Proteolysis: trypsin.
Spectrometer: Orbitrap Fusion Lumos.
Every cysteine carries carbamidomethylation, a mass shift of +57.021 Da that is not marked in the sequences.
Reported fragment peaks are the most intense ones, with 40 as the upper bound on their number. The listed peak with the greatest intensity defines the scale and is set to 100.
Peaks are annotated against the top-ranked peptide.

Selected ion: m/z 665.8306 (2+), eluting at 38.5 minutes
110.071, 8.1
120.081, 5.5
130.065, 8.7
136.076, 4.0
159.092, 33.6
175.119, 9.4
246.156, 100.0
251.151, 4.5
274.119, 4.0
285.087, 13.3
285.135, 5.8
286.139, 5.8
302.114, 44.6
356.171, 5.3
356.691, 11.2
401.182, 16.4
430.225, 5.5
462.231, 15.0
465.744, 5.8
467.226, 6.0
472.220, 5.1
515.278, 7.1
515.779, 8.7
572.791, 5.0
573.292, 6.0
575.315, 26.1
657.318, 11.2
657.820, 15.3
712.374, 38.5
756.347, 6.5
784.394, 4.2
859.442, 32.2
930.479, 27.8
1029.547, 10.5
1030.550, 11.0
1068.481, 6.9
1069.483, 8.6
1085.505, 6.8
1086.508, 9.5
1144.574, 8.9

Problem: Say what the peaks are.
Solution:
| m/z | ion |
|---|---|
| 175.119 | y1 +R |
| 246.156 | y2 +A |
| 462.231 | y4 +TD |
| 575.315 | y5 +I |
| 712.374 | y6 +H |
| 356.691 | y6++ |
| 859.442 | y7 +F |
| 430.225 | y7++ |
| 930.479 | y8 +A |
| 465.744 | y8++ |
| 1029.547 | y9 +V |
| 515.278 | y9++ |
| 1144.574 | y10 +D |
| 572.791 | y10++ |
| 302.114 | b2 +WD |
| 401.182 | b3 +V |
| 472.220 | b4 +A |
| 756.347 | b6 +FH |
| 1085.505 | b9 +ITD |
| 274.119 | a2 |
| 657.318 | precursor-NH3++ |
| 251.151 | int HI |
| 285.135 | int FH |
| 286.139 | int DVA |
| 356.171 | int AFH |
| 467.226 | int HITD |
| 110.071 | immonium H |
| 120.081 | immonium F |
| 159.092 | immonium W |
| 515.779 | y9++ 13C |
| 573.292 | y10++ 13C |
| 657.820 | precursor-NH3++ 13C |
| 1030.550 | y9 13C |

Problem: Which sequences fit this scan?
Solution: {"WDVAFHITDAR": 0.99}

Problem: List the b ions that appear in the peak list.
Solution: b2, b3, b4, b6 and b9.